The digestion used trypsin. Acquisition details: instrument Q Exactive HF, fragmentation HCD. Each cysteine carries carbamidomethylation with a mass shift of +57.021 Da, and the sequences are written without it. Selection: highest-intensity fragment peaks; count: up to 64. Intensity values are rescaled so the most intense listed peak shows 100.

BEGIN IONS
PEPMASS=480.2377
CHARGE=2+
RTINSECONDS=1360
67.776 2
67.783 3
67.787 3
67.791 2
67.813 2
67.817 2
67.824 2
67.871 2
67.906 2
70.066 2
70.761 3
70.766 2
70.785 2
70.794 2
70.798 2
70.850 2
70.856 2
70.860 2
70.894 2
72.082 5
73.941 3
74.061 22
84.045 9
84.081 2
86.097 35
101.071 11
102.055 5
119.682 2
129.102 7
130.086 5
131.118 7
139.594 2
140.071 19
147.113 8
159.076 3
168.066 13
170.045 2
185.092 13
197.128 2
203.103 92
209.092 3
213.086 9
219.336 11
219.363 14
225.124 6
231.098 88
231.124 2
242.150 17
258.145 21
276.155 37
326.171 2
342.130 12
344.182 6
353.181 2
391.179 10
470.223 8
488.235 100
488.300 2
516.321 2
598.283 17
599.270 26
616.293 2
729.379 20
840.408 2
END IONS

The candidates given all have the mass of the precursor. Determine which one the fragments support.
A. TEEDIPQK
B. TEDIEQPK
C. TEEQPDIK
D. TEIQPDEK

TEIQPDEK, choice D.

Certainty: 0.99
Peaks accounted for: y4 at 488.235; a2 at 203.103; b2 at 231.098; y2 at 276.155; L/I immonium at 86.097; y5-NH3 at 599.270; a1 at 74.061; y2-H2O at 258.145; y6 at 729.379; int IQ at 242.150; y5-H2O at 598.283; int PDE at 342.130; Q immonium at 101.071; y3 at 391.179; E-H2O immonium at 84.045; b2-H2O at 213.086; y4-H2O at 470.223; y1 at 147.113; y1-H2O at 129.102; b3 at 344.182; y1-NH3 at 130.086; E immonium at 102.055; y5 at 616.293; K-NH3 immonium at 84.081; y7-H2O at 840.408; b3-H2O at 326.171; P immonium at 70.066